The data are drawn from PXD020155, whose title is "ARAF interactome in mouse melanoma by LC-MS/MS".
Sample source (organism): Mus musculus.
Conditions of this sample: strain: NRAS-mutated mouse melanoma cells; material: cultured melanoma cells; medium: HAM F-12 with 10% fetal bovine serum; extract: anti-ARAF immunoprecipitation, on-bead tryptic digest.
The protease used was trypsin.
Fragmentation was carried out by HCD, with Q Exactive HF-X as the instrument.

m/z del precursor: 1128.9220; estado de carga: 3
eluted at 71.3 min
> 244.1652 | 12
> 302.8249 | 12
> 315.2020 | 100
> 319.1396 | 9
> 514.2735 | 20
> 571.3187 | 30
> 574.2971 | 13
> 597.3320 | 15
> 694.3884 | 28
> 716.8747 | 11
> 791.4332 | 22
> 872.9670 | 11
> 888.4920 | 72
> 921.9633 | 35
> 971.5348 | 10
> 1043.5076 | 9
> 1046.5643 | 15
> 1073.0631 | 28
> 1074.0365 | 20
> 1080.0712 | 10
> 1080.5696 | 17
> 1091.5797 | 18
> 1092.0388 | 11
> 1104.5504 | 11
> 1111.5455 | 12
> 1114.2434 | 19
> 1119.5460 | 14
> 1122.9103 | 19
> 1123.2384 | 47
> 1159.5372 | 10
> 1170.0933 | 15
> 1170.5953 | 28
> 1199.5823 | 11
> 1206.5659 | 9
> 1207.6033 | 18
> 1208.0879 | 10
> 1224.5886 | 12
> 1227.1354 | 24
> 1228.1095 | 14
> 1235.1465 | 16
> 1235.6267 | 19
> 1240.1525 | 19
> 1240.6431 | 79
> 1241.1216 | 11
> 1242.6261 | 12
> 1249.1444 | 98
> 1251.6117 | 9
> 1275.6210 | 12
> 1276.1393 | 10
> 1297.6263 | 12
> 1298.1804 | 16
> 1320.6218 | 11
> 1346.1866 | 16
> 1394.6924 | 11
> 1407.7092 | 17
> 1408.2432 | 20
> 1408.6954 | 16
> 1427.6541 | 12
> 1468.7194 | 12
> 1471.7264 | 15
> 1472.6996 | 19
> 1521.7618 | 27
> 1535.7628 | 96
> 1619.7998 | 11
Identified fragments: 315.20 y3, 571.32 b5, 574.30 int(PPPPGQ), 597.33 y6, 694.39 y7, 716.87 y14(2+), 791.43 y8, 888.49 y9, 971.53 b9, 1046.56 y11, 1073.06 y21(2+), 1122.91 parent-H2O(3+), 1123.24 parent-NH3(3+), 1170.09 b22(2+), 1170.60 b22(2+) iso1, 1207.60 y24(2+), 1240.15 b24-H2O(2+), 1240.64 b12, 1242.63 y25-NH3(2+), 1249.14 b24(2+), 1346.19 b26(2+), 1394.69 b27(2+), 1407.71 y28(2+), 1471.73 b29(2+), 1521.76 y30(2+), 1535.76 b30(2+), 1619.80 b32(2+)
Peptide candidates:
1. SVRLDVTLSPGDVAGIGWERTEGTPPPPGQPAK (strong, 90%)
PTMs: none
Monoisotopic mass: 3383.7474 Da
Error: -0.9 ppm
Matched intensity: 62%
Cleavages seen: 13 of 32
From protein: HECT domain E3 ubiquitin protein ligase 4 (Hectd4, E9Q2E4)
Order not shown by the fragments: S1-R3, L4-D5, V6-S9, P10-D12, V13-E19, R20-E22, G23-T24, P28-G29, P31-A32